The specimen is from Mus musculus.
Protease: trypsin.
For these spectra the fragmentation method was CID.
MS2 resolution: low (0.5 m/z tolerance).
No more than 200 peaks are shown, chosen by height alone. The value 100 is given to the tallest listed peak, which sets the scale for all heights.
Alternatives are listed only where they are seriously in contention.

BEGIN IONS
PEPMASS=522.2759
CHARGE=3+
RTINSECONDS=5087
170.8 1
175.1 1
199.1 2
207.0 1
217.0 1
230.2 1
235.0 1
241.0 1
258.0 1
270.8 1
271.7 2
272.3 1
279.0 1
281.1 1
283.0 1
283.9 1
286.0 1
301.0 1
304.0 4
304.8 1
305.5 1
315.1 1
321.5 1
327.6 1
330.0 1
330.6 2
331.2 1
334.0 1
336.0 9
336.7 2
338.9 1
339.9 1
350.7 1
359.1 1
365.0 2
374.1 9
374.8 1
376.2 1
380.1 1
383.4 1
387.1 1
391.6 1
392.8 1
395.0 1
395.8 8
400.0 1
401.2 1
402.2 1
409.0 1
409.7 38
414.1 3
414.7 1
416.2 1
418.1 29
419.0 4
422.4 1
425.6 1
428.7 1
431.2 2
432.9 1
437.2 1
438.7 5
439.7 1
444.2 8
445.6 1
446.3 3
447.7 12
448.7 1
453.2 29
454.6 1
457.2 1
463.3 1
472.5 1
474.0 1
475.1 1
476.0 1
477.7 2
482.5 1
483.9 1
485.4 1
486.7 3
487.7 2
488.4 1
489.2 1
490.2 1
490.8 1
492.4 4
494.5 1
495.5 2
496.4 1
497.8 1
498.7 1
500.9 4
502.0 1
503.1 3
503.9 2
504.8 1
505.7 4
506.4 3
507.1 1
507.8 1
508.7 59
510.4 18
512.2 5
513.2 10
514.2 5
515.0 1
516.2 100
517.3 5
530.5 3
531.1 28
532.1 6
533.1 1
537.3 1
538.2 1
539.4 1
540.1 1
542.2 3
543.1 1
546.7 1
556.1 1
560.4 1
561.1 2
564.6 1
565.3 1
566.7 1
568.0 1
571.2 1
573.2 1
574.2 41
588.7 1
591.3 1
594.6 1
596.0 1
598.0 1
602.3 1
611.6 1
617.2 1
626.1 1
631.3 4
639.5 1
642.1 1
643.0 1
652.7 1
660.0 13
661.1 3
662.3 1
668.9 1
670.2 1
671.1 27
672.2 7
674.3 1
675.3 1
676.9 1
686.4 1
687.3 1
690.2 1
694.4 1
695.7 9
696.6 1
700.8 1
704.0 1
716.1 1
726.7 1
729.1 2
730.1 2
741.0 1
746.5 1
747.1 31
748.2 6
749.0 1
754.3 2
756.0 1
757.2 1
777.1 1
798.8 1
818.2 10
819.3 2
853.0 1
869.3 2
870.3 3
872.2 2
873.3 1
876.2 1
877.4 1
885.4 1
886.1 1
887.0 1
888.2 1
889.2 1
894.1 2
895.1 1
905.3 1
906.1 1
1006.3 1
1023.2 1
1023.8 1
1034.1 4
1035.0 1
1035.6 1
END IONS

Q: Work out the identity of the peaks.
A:
m/z 304.0: y2 +ER
m/z 418.1: y3 +N
m/z 531.1: y4 +L
m/z 660.0: y5 +E
m/z 747.1: y6 +S
m/z 374.1: y6(2+)
m/z 447.7: y7(2+) +F
m/z 512.2: y8(2+) +E
m/z 414.1: b2 +[+229.1629]-AL
m/z 542.2: b3 +Q
m/z 671.1: b4 +E
m/z 336.0: b4(2+)
m/z 818.2: b5 +F
m/z 409.7: b5(2+)
m/z 453.2: b6(2+) +S
m/z 574.2: b8(2+) +EL
m/z 631.3: b9(2+) +N
m/z 695.7: b10(2+) +E
m/z 730.1: y6-NH3
m/z 444.2: b6-H2O(2+)
m/z 508.7: b7-H2O(2+)
m/z 516.2: prec-H2O(3+)
m/z 419.0: y3 isotope
m/z 532.1: y4 isotope
m/z 543.1: b3 isotope
m/z 661.1: y5 isotope
m/z 672.2: b4 isotope
m/z 748.2: y6 isotope
m/z 819.3: b5 isotope

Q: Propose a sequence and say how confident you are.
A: {"[+229.1629]-ALQEFSELNER": 0.99}

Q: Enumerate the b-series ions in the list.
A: b2, b3, b4, b5, b6, b8, b9 and b10.

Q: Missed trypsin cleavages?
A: No, none.